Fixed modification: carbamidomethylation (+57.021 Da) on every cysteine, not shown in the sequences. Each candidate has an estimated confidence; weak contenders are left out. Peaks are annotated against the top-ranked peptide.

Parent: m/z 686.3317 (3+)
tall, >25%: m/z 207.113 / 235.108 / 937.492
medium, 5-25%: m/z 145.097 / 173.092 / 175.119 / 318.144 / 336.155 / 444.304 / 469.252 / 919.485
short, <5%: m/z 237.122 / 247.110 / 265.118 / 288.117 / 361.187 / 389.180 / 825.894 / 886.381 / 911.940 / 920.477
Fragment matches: 145.10 TA-CO internal | 173.09 TA internal | 175.12 y1 | 207.11 a2 | 235.11 b2 | 237.12 YT-CO internal | 247.11 YT-H2O internal | 265.12 YT internal | 288.12 TAD internal | 318.14 b3-H2O | 336.16 b3 | 389.18 b4-H2O | 444.30 y3 | 469.25 y8^2 | 825.89 y14^2 | 911.94 y16^2 | 919.49 y8-H2O | 920.48 y8-NH3 | 937.49 y8
Sequence: AYTADQNLQDGPHSDLRR (confidence 90%)
Molecular formula: C85H133N29O31 | Calculated mass: 2055.9722 Da | Backbone bonds with an ion: 6 of 17 | Residues whose order the peaks leave open: A1-Y2, D5-D10, G11-D15, L16-R17

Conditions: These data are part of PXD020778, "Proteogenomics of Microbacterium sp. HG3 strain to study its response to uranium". Sample origin: Microbacterium sp. The sample: strain: HG3. The digesting enzyme was trypsin. The measurements were made on Q Exactive HF.